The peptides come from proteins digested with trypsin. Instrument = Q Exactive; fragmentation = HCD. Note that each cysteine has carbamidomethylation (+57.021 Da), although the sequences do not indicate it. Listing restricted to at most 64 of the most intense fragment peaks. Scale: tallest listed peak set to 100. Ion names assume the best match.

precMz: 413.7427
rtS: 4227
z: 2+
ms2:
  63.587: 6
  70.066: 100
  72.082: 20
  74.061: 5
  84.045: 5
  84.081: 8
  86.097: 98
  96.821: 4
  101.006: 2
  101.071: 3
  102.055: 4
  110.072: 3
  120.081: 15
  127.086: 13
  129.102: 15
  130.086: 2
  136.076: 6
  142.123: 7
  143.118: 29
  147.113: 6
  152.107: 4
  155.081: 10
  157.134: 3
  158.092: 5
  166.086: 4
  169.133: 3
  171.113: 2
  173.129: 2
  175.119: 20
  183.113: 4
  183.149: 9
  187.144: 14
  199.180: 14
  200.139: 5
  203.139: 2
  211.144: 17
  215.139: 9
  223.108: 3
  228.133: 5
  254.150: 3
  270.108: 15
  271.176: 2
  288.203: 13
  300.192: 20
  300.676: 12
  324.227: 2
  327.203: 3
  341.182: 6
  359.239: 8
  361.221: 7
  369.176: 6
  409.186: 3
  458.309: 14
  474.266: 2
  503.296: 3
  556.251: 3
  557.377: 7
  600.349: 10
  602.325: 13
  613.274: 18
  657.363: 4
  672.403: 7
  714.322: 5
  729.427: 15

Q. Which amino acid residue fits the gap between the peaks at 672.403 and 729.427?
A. The gap amounts to 57.024; the matching residue is glycine (G) at residue mass 57.021.

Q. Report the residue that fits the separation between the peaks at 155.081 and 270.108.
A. The gap comes to 115.027. The residue that fits is aspartate (D), residue mass 115.027.

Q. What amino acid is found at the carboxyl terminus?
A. It is arginine (R).

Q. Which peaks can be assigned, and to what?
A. y_1 (175.119); y_2 (288.203); y_3 (359.239); y_4 (458.309); y_5 (557.377); y_6 (672.403); y_7 (729.427); b_2 (155.081); b_3 (270.108); b_4 (369.176); y_1-NH3 (158.092); y_2-NH3 (271.176); a_2 (127.086); a_4 (341.182); internal-VA-CO (143.118); internal-VA (171.113); imm(P) (70.066); imm(V) (72.082); imm(L/I) (86.097)

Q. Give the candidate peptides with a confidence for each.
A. PGDVVAIR
How sure: firm, 99%